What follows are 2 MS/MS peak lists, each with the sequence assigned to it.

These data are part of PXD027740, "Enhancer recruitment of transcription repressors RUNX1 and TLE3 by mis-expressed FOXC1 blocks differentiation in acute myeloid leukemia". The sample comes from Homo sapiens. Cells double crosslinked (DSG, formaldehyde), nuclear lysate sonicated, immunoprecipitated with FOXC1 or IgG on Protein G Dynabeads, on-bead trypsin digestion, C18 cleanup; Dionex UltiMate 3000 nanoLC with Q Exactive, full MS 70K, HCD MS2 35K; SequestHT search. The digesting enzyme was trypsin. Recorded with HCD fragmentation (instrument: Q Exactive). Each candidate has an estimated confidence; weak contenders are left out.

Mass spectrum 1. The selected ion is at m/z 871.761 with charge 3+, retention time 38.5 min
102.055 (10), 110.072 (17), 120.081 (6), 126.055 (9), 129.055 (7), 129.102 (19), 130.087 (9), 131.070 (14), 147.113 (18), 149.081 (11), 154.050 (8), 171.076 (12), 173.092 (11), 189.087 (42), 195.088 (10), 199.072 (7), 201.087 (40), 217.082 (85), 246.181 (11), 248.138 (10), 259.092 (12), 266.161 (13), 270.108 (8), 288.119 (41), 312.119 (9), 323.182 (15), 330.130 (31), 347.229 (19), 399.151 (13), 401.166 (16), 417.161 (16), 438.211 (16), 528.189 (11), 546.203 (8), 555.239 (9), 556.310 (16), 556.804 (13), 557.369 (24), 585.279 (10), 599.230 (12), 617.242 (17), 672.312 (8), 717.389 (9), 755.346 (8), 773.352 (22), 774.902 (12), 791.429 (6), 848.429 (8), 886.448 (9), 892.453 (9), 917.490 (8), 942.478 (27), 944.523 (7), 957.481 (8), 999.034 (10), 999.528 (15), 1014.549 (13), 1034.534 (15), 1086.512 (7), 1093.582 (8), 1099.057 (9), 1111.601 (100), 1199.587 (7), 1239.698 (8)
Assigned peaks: {"147.113": "y1", "246.181": "y2", "347.229": "y3", "557.369": "y5", "917.490": "y9", "1014.549": "y10", "1111.601": "y11", "556.310": "y11++", "1239.698": "y12", "717.389": "y14++", "774.902": "y15++", "848.429": "y16++", "942.478": "y18++", "999.034": "y19++", "1034.534": "y20++", "1099.057": "y21++", "217.082": "b2", "288.119": "b3", "417.161": "b4", "546.203": "b5", "617.242": "b6", "129.102": "y1-H2O", "130.087": "y1-NH3", "1093.582": "y11-H2O", "199.072": "b2-H2O", "270.108": "b3-H2O", "399.151": "b4-H2O", "528.189": "b5-H2O", "599.230": "b6-H2O", "189.087": "a2", "173.092": "EA-CO internal", "195.088": "GH internal", "201.087": "EA internal", "259.092": "EE internal", "266.161": "HK internal", "312.119": "EAE-H2O internal", "323.182": "GHK internal", "330.130": "EAE internal", "401.166": "AEEA internal", "438.211": "N[Deamidated]GHK internal", "555.239": "PPGSSE internal", "102.055": "E immonium", "110.072": "H immonium", "120.081": "F immonium", "999.528": "y19++ 13C"}
Putative IDs: {"SEAEEAITSFN[Deamidated]GHKPPGSSEPITVK": "very high"}
Matched intensity: 82%; Protein's organism: Homo sapiens; Observed mass: 2612.261 Da; Residues the ladder does not order: S1-E2, T8-S9, G12-H13, G17-E20, P21-I22

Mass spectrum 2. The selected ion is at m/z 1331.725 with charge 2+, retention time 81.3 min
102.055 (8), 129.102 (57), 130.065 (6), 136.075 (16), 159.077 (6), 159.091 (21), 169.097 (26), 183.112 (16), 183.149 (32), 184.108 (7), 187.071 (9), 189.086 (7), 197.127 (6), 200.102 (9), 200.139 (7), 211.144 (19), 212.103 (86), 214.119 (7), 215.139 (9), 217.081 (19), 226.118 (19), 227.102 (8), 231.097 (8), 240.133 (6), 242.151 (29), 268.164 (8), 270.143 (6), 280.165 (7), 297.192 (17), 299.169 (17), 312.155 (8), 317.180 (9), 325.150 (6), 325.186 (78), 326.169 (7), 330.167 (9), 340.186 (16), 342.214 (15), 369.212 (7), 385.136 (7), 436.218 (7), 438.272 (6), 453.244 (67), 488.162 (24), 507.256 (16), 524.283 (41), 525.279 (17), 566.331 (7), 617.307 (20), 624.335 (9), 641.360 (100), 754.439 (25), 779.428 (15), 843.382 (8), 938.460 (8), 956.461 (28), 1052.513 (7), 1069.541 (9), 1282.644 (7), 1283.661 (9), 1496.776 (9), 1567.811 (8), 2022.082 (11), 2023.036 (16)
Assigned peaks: {"317.180": "y3", "641.360": "y6", "754.439": "y7", "488.162": "b4", "843.382": "b7", "956.461": "b8", "1069.541": "b9", "1282.644": "b12", "1496.776": "b14", "1567.811": "b15", "2022.082": "b20", "299.169": "y3-H2O", "624.335": "y6-NH3", "938.460": "b8-H2O", "1052.513": "b9-NH3", "214.119": "GGV internal", "325.186": "LPN internal", "453.244": "PNIQ internal", "524.283": "PNIQA internal", "102.055": "E immonium"}
Putative IDs: {"NDEELNKLLGGVTIAQGGVLPNIQAV": "high"}
Matched intensity: 42%; Observed mass: 2661.435 Da; Cleavage: one end was not made by the enzyme; Residues the ladder does not order: N1-E4, L5-K7, G10-V12, T13-I14, Q16-V19, P21-I23, Q24-V26